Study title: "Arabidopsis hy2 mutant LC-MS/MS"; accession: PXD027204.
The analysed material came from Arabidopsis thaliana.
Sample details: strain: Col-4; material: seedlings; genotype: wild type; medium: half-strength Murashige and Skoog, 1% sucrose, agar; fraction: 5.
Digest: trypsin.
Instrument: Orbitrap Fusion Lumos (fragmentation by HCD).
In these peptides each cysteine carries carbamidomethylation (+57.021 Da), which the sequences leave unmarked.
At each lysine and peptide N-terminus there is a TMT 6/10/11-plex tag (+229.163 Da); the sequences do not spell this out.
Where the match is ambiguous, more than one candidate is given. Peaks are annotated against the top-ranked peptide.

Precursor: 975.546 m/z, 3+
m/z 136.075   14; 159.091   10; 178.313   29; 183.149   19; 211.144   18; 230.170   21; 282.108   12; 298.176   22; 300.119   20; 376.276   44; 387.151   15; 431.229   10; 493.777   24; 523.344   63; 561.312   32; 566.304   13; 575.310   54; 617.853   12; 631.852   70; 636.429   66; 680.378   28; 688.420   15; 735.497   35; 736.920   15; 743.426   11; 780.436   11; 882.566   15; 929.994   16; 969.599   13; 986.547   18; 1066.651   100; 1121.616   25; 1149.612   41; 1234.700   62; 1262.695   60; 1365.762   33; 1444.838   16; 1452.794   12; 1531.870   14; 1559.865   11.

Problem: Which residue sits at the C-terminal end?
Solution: Lysine, symbol K.

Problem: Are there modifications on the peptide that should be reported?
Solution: No modification to report.

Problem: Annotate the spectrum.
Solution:
y1 +K: 376.28
y2 +F: 523.34
y3 +L: 636.43
y4 +V: 735.50
y5 +F: 882.57
y6 +S: 969.60
y7 +P: 1066.65
y10 +PSD: 1365.76
y11 +S: 1452.79
b4: 743.43
b7 +VGS: 986.55
b7++: 493.78
b8 +Y: 1149.61
b8++: 575.31
b9 +L: 1262.70
b9++: 631.85
b10++ +P: 680.38
b11++ +L: 736.92
b12 +S: 1559.87
b12++: 780.44
b15++ +PSD: 929.99
b8-H2O++: 566.30
a8: 1121.62
a9: 1234.70
a12: 1531.87
int LP-CO: 183.15
int LP: 211.14
int PSD-H2O: 282.11
int PLS: 298.18
int PSD: 300.12
int SPSD: 387.15
int PSFV: 431.23
immonium Y: 136.08
cleaved tag: 230.17

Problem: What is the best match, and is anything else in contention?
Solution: REVEVGSYLPLSPSDPSFVLFK
Posterior probability: 0.99

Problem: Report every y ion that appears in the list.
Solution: y1, y2, y3, y4, y5, y6, y7, y10 and y11.

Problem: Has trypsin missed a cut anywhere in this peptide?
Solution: 1, located after R1.

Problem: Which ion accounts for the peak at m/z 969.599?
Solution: Assignment for m/z 969.599: y6, i.e. the last 6 residues (SFVLFK), charge 1+.

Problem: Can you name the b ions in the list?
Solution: b4, b7, b8, b9, b10, b11, b12 and b15.